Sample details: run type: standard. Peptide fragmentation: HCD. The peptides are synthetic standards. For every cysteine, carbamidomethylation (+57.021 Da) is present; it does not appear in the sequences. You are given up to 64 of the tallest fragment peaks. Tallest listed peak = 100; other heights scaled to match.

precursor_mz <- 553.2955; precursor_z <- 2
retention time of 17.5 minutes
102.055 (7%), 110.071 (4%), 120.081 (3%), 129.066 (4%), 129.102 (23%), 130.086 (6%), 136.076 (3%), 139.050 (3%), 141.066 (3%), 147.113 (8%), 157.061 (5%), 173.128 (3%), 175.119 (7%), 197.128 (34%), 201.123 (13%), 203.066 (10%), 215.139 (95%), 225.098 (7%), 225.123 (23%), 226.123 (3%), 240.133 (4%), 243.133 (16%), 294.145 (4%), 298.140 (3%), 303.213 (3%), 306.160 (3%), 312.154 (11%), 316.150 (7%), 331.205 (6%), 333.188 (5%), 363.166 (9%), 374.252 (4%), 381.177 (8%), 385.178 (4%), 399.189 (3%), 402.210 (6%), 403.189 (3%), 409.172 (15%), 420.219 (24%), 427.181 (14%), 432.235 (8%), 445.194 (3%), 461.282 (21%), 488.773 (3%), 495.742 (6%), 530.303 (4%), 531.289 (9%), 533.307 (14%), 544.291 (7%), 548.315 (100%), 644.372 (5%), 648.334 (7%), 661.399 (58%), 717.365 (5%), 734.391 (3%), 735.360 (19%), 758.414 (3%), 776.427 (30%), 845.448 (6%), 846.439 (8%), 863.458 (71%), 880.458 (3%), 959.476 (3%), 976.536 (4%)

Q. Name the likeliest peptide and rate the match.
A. ELSDISSARK
Probability correct: 99%
Close rivals: none found

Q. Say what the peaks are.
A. 102.055 [a1+], 129.102 [y1-H2O+], 130.086 [y1-NH3+], 147.113 [y1+], 173.128 [int(LS-CO)], 201.123 [int(LS)], 203.066 [int(SD)], 215.139 [a2+], 225.123 [b2-H2O+], 243.133 [b2+], 298.140 [int(LSD-H2O)], 303.213 [y2+], 312.154 [b3-H2O+], 316.150 [int(LSD)], 331.205 [y6++], 374.252 [y3+], 402.210 [int(SSAR)], 427.181 [b4-H2O+], 432.235 [y8++], 445.194 [b4+], 461.282 [y4+], 488.773 [y9++], 530.303 [y5-H2O+], 531.289 [y5-NH3+], 544.291 [precursor-H2O++], 548.315 [y5+], 644.372 [y6-NH3+], 661.399 [y6+], 758.414 [y7-H2O+], 776.427 [y7+], 845.448 [y8-H2O+], 846.439 [y8-NH3+], 863.458 [y8+], 959.476 [b9+], 976.536 [y9+]

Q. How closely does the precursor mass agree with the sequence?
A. We calculate m/z 553.2960, so the error is -1.0 ppm.

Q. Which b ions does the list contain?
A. b2, b4 and b9.

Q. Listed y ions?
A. y1, y2, y3, y4, y5, y6, y7, y8 and y9.

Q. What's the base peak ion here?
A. The ion observed at m/z 548.315 is y5+. It represents the last 5 residues (SSARK), charge 1+.